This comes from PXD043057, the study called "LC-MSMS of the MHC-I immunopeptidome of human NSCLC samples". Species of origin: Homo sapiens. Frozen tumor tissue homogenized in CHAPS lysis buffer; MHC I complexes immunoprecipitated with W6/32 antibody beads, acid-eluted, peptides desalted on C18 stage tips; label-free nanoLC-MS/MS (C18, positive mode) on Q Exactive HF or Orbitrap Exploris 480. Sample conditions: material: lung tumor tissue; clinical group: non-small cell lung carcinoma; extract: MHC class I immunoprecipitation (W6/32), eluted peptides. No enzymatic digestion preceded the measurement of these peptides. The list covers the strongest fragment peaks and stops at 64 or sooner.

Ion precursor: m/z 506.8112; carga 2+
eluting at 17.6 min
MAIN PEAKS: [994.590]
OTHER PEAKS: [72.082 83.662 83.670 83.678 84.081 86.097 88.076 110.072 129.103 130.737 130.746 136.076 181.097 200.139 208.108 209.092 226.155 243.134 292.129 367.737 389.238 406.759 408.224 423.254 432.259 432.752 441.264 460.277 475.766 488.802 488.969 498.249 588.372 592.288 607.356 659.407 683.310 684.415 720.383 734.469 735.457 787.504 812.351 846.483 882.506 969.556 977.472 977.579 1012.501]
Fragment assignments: 735.457 [b7-NH3], 432.752 [b8-NH3^2+], 787.504 [y7], 432.259 [b8-H2O^2+], 84.081 [K-NH3 immonium], 243.134 [y2-H2O], 208.108 [b2-H2O], 441.264 [b8^2+], 367.737 [b7-H2O^2+], 607.356 [b6-NH3], 86.097 [L/I immonium], 408.224 [b4-NH3], 734.469 [b7-H2O], 460.277 [y4], 659.407 [y6], 588.372 [y5], 209.092 [b2-NH3], 389.238 [y3]
Putative peptide: QPKAKAKEL, probability 0.99
PTMs: none | Precursor mass error: +0.2 ppm | Share of listed intensity explained: 26% | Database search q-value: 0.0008 | Organism: Homo sapiens | Precursor neutral mass: 1011.608 Da | Order not shown by the fragments: Q1-P2, K7-E8